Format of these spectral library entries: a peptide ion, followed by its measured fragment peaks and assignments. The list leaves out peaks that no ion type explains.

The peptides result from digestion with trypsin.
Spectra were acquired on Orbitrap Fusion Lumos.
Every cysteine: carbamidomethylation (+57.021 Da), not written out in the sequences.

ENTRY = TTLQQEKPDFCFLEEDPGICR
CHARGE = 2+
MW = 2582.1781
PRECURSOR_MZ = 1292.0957
|| m/z || norm. int. (%) || assignment ||
|| 101.0708 || 1 || immonium Q ||
|| 175.1205 || 3 || y1 ||
|| 185.0914 || 2 || b2-H2O ||
|| 203.1018 || 3 || b2 ||
|| 240.0976 || 3 || int. QE-H2O ||
|| 242.1496 || 5 || int. LQ ||
|| 257.1242 || 3 || int. QQ ||
|| 258.1070 || 3 || int. QE ||
|| 298.1754 || 6 || b3-H2O ||
|| 318.1213 || 2 || y2-NH3 ||
|| 335.1486 || 2 || y2 ||
|| 360.1549 || 1 || int. PDF ||
|| 444.2438 || 3 || b4 ||
|| 520.1818 || 1 || int. PDFC ||
|| 572.3032 || 1 || b5 ||
|| 585.2783 || 6 || y5-NH3 ||
|| 602.3063 || 100 || y5 ||
|| 683.3325 || 1 || b6-H2O ||
|| 701.3452 || 3 || b6 ||
|| 717.3303 || 2 || y6 ||
|| 846.3724 || 2 || y7 ||
|| 1088.4985 || 3 || y9 ||
|| 1542.6633 || 2 || y12 ||
|| 1543.6794 || 3 || y12 M+1 ||
$$$$
Assignment confidence: 99%

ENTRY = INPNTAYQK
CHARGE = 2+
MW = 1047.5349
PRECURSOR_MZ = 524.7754
|| m/z || norm. int. (%) || assignment ||
|| 129.1018 || 17 || y1-H2O ||
|| 130.0863 || 7 || y1-NH3 ||
|| 136.0751 || 4 || immonium Y ||
|| 147.1124 || 14 || y1 ||
|| 200.1390 || 7 || a2 ||
|| 211.1079 || 10 || b2-NH3 ||
|| 212.1021 || 8 || int. NP ||
|| 228.1341 || 15 || b2 ||
|| 258.1446 || 5 || y2-NH3 ||
|| 275.1704 || 5 || y2 ||
|| 313.1512 || 4 || int. PNT ||
|| 384.1861 || 5 || int. PNTA ||
|| 402.2039 || 5 || y7-H2O^2 ||
|| 438.2330 || 10 || y3 ||
|| 509.2712 || 4 || y4 ||
|| 547.2522 || 5 || int. PNTAY ||
|| 610.3217 || 9 || y5 ||
|| 675.3097 || 5 || int. PNTAYQ ||
|| 707.3359 || 3 || y6-NH3 ||
|| 724.3599 || 14 || y6 ||
|| 804.3885 || 14 || y7-NH3 ||
|| 821.4147 || 100 || y7 ||
|| 935.4583 || 2 || y8 ||
$$$$
Assignment confidence: 99%

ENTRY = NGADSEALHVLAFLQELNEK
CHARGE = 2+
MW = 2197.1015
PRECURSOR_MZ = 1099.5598
|| m/z || norm. int. (%) || assignment ||
|| 110.0707 || 30 || immonium H ||
|| 120.0801 || 32 || immonium F ||
|| 129.1017 || 24 || y1-H2O ||
|| 130.0860 || 22 || y1-NH3 ||
|| 147.1129 || 37 || y1 ||
|| 172.0720 || 20 || b2 ||
|| 226.0833 || 19 || b3-NH3 ||
|| 244.0921 || 27 || int. GAD ||
|| 258.1432 || 40 || y2-H2O ||
|| 373.1738 || 35 || y3-NH3 ||
|| 390.1979 || 68 || y3 ||
|| 428.1407 || 18 || b5-NH3 ||
|| 503.2776 || 40 || y4 ||
|| 628.2130 || 32 || b7-NH3 ||
|| 632.3239 || 26 || y5 ||
|| 743.3530 || 26 || y6-NH3 ||
|| 758.3275 || 21 || b8 ||
|| 760.3813 || 35 || y6 ||
|| 867.3974 || 42 || a9 ||
|| 878.3631 || 29 || b9-NH3 ||
|| 895.3846 || 100 || b9 ||
|| 994.4584 || 86 || b10 ||
|| 1091.5585 || 58 || y9 ||
|| 1107.5387 || 68 || b11 ||
|| 1178.5706 || 74 || b12 ||
|| 1204.6589 || 86 || y10 ||
|| 1303.7274 || 31 || y11 ||
|| 1325.6282 || 34 || b13 ||
|| 1440.7755 || 47 || y12 ||
$$$$
Assignment confidence: 99%

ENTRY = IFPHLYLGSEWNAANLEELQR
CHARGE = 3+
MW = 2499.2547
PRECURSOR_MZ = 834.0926
|| m/z || norm. int. (%) || assignment ||
|| 120.0806 || 11 || immonium F ||
|| 158.0917 || 7 || y1-NH3 ||
|| 159.0915 || 77 || immonium W ||
|| 175.1187 || 19 || y1 ||
|| 186.0869 || 9 || int. NA ||
|| 207.1238 || 5 || int. PH-CO ||
|| 233.1642 || 19 || a2 ||
|| 235.1188 || 28 || int. PH ||
|| 251.1476 || 7 || int. HL ||
|| 257.1245 || 5 || int. NAA ||
|| 261.1583 || 7 || b2 ||
|| 286.1511 || 6 || y2-NH3 ||
|| 301.1295 || 10 || int. WN ||
|| 303.1762 || 9 || y2 ||
|| 348.2032 || 8 || int. PHL ||
|| 372.1692 || 5 || int. WNA ||
|| 416.2610 || 20 || y3 ||
|| 495.2710 || 8 || b4 ||
|| 511.2676 || 12 || int. PHLY ||
|| 527.2939 || 6 || y4-H2O ||
|| 545.3056 || 33 || y4 ||
|| 580.3605 || 7 || a5 ||
|| 608.3544 || 17 || b5 ||
|| 624.3459 || 15 || int. PHLYL ||
|| 656.3375 || 6 || y5-H2O ||
|| 674.3456 || 62 || y5 ||
|| 681.3708 || 5 || int. PHLYLG ||
|| 743.4196 || 4 || a6 ||
|| 771.4183 || 23 || b6 ||
|| 787.4282 || 46 || y6 ||
|| 901.4711 || 92 || y7 ||
|| 941.5237 || 12 || b8 ||
|| 955.4843 || 12 || y8-NH3 ||
|| 972.5085 || 100 || y8 ||
|| 1026.5143 || 9 || y9-NH3 ||
|| 1028.5592 || 12 || b9 ||
|| 1043.5425 || 56 || y9 ||
|| 1139.5807 || 30 || b10-H2O ||
|| 1157.5909 || 81 || b10 ||
|| 1343.6844 || 9 || b11 ||
|| 1528.7522 || 10 || b13 ||
$$$$
Assignment confidence: 99%

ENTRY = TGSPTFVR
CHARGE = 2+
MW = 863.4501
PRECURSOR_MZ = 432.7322
|| m/z || norm. int. (%) || assignment ||
|| 120.0806 || 2 || immonium F ||
|| 131.0813 || 12 || a2 ||
|| 145.0607 || 2 || int. GS ||
|| 157.0964 || 4 || int. SP-CO ||
|| 158.0918 || 3 || y1-NH3 ||
|| 159.0762 || 33 || b2 ||
|| 171.1127 || 5 || int. PT-CO ||
|| 175.1187 || 22 || y1 ||
|| 181.0966 || 7 || int. PT-H2O ||
|| 185.0912 || 5 || int. SP ||
|| 199.1072 || 5 || int. PT ||
|| 218.1130 || 2 || a3 ||
|| 228.0976 || 2 || b3-H2O ||
|| 246.1077 || 7 || b3 ||
|| 257.1631 || 3 || y2-NH3 ||
|| 274.1875 || 7 || y2 ||
|| 328.1651 || 2 || int. PTF-H2O ||
|| 346.1755 || 3 || int. PTF ||
|| 404.2290 || 2 || y3-NH3 ||
|| 421.2551 || 24 || y3 ||
|| 504.2903 || 7 || y4-H2O ||
|| 522.3024 || 38 || y4 ||
|| 601.3492 || 3 || y5-H2O ||
|| 602.3329 || 5 || y5-NH3 ||
|| 619.3550 || 100 || y5 ||
|| 688.3771 || 23 || y6-H2O ||
|| 706.3871 || 17 || y6 ||
|| 745.3989 || 4 || y7-H2O ||
|| 763.4075 || 20 || y7 ||
$$$$
Assignment confidence: 99%

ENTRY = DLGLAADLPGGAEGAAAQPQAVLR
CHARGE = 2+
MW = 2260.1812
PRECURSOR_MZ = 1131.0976
|| m/z || norm. int. (%) || assignment ||
|| 171.1123 || 1 || int. LG ||
|| 175.1185 || 4 || y1 ||
|| 201.1229 || 3 || a2 ||
|| 229.1173 || 5 || b2 ||
|| 242.1493 || 3 || int. GLA ||
|| 258.1075 || 5 || int. AAD ||
|| 283.1402 || 2 || int. PGGA ||
|| 284.1948 || 3 || int. LGL ||
|| 286.1391 || 18 || b3 ||
|| 288.2029 || 3 || y2 ||
|| 313.1881 || 2 || int. GLAA ||
|| 355.2329 || 2 || int. LGLA ||
|| 371.1893 || 2 || int. LAAD ||
|| 387.2695 || 2 || y3 ||
|| 396.2216 || 2 || int. PQAV ||
|| 399.2228 || 8 || b4 ||
|| 412.1808 || 4 || int. PGGAE ||
|| 442.2650 || 2 || a5 ||
|| 452.2509 || 1 || b5-H2O ||
|| 458.3070 || 2 || y4 ||
|| 470.2604 || 7 || b5 ||
|| 523.2902 || 2 || b6-H2O ||
|| 541.3014 || 5 || b6 ||
|| 628.3308 || 2 || a7 ||
|| 638.3127 || 3 || b7-H2O ||
|| 656.3222 || 8 || b7 ||
|| 666.3892 || 3 || y6-NH3 ||
|| 683.4183 || 25 || y6 ||
|| 751.3981 || 2 || b8-H2O ||
|| 769.4030 || 2 || b8 ||
|| 794.4424 || 2 || y7-NH3 ||
|| 882.5141 || 7 || y8 ||
|| 953.5490 || 8 || y9 ||
|| 1024.5808 || 3 || y10 ||
|| 1081.6069 || 17 || y11 ||
|| 1210.6519 || 7 || y12 ||
|| 1281.6790 || 2 || y13 ||
|| 1395.7268 || 8 || y15 ||
|| 1475.7672 || 2 || y16-NH3 ||
|| 1492.7809 || 100 || y16 ||
|| 1605.8729 || 7 || y17 ||
|| 1720.8953 || 5 || y18 ||
$$$$
Assignment confidence: 99%